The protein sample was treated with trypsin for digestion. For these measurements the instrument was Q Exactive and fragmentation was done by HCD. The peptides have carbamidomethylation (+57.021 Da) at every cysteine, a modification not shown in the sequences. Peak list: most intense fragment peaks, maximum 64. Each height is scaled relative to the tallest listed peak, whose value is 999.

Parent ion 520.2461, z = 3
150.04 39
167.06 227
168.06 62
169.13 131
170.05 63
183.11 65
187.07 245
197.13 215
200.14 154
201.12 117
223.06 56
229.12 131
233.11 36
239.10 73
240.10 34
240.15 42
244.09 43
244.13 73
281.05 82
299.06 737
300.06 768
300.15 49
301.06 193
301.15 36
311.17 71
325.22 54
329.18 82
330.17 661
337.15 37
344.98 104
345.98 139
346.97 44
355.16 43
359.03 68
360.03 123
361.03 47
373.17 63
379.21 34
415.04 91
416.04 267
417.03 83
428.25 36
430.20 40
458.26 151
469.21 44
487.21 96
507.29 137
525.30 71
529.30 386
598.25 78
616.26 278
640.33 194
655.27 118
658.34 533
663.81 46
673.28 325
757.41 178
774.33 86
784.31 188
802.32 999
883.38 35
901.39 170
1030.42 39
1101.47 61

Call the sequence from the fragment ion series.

The neutral mass calculated from the precursor m/z 520.2461 and charge 3+ is 1557.716 Da.

Starting from water plus a proton (19.018), the y series reads from the C-terminus:
y2 233.11: +214.09 = a gap consistent with D + V
y3 330.17: +97.06 = P
y4 458.26: +128.09 = K
y5 529.30: +71.04 = A
y6 658.34: +129.04 = E
y7 757.41: +99.07 = V
Intact peptide (MH+) less the final y ion: 801.31 = unidentified residues

b series (read from the N-terminus; start 1.007, a proton):
b2 244.13: +243.12 = a gap consistent with D + K, or R + S
b3 373.17: +129.04 = E
b 487.21: +114.04 = perhaps N, or G + G
b 616.26: +129.05 = E
b 673.28: +57.02 = G
b 802.32: +129.04 = E
b 901.39: +99.07 = V
b 1101.47: +200.08 = a gap consistent with A + E

Sequence with mass gaps: [gap 243.12]E[gap 114.04]EGEVEAKP[gap 214.09].

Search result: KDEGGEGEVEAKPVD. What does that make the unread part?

- KD: calculated 243.122, observed 243.12
- GG: calculated 114.043, observed 114.04
- VD: calculated 214.095, observed 214.09
Whole peptide: calculated 1557.716 Da, measured 1557.716.

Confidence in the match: almost certain
Peak annotations: 233.11 y2 | 330.17 y3 | 458.26 y4 | 529.30 y5 | 658.34 y6 | 757.41 y7 | 379.21 y7^2 | 244.13 b2 | 373.17 b3 | 487.21 b5 | 616.26 b6 | 673.28 b7 | 337.15 b7^2 | 802.32 b8 | 901.39 b9 | 1101.47 b11 | 663.81 b13^2 | 640.33 y6-18 | 355.16 b3-18 | 469.21 b5-18 | 598.25 b6-18 | 655.27 b7-18 | 784.31 b8-18 | 883.38 b9-18 | 774.33 a8 | 169.13 int(PV-28) | 187.07 int(EG) | 197.13 int(PV) | 200.14 int(AK) | 201.12 int(EV-28) | 229.12 int(EV) | 244.09 int(EGG) | 300.15 int(VEA) | 311.17 int(EAK-18) | 325.22 int(KPV) | 329.18 int(EAK) | 428.25 int(VEAK)